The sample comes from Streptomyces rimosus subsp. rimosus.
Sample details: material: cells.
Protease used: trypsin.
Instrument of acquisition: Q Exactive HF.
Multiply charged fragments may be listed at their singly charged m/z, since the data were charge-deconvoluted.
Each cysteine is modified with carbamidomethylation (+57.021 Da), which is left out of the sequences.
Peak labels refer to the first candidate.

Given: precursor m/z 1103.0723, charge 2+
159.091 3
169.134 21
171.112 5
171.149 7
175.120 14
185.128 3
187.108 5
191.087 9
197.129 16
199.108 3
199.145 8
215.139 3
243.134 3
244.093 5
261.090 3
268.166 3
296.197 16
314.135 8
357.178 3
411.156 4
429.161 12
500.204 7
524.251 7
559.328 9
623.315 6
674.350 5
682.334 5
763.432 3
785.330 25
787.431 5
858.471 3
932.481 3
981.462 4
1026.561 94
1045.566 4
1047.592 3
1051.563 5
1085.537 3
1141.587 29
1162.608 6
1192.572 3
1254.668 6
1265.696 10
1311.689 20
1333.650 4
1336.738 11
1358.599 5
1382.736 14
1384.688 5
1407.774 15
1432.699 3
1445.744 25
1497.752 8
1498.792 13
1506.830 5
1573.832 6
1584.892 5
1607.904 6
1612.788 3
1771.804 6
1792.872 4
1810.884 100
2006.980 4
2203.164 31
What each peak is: 169.134 [int VP-CO], 171.112 [int GL], 171.149 [a2], 175.120 [y1], 185.128 [int AL], 197.129 [int VP], 199.108 [int PT], 199.145 [b2], 215.139 [int EI-CO], 243.134 [int EI], 244.093 [int DAG], 296.197 [b3], 314.135 [int PTD], 357.178 [int DAGL], 429.161 [int PTDD], 559.328 [y5], 674.350 [y6], 787.431 [y7], 858.471 [y8], 1026.561 [y10], 1141.587 [y11], 1254.668 [y12], 1311.689 [y13], 1382.736 [y14], 1497.752 [y15], 1612.788 [y16], 1792.872 [y18-H2O], 1810.884 [y18], 2006.980 [y20]
Candidate peptides:
1. VVPVPTDDAGLDPAALDEIAAR (secure, 99%)
Modifications: none
Elemental formula: C96H157N25O34
Calculated mass: 2204.1325 Da
Cleavages seen: 15 of 21
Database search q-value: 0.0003
Taxon: Streptomyces rimosus